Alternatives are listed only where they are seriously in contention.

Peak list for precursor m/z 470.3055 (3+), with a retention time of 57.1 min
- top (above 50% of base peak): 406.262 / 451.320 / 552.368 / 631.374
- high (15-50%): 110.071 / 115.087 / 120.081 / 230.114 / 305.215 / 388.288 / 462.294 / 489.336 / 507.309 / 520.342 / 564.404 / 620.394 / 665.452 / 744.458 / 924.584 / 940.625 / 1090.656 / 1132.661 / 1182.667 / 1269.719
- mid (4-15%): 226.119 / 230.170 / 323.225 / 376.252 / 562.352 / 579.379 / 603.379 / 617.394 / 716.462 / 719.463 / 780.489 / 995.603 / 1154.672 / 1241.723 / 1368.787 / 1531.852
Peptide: [TMTpro]-TPQILTK[TMTpro] (probable, 95%)
Mods: a TMTpro tag on the N-terminus and a TMTpro tag on K7
Calculated mass: 1407.8946 Da
Precursor mass error: +0.0 ppm
Explained intensity: 43%
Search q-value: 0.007
Measured neutral mass: 1407.895 Da
Order taken from the database: P2-Q3
Interpreted peaks:
451.320: y1
552.368: y2
665.452: y3
406.262: b1
631.374: b3
744.458: b4
603.379: a3
716.462: a4
305.215: whole tag

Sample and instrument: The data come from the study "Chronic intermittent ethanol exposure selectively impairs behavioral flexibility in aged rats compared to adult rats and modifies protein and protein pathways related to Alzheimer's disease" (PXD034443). The sample was prepared from Rattus norvegicus. Recorded for this sample: material: hippocampus; time: aged (70 weeks old at start); tmt mix: ethanol gavage and water gavage rats; fraction: 14. The digesting enzyme was trypsin. Data were collected on Q Exactive HF.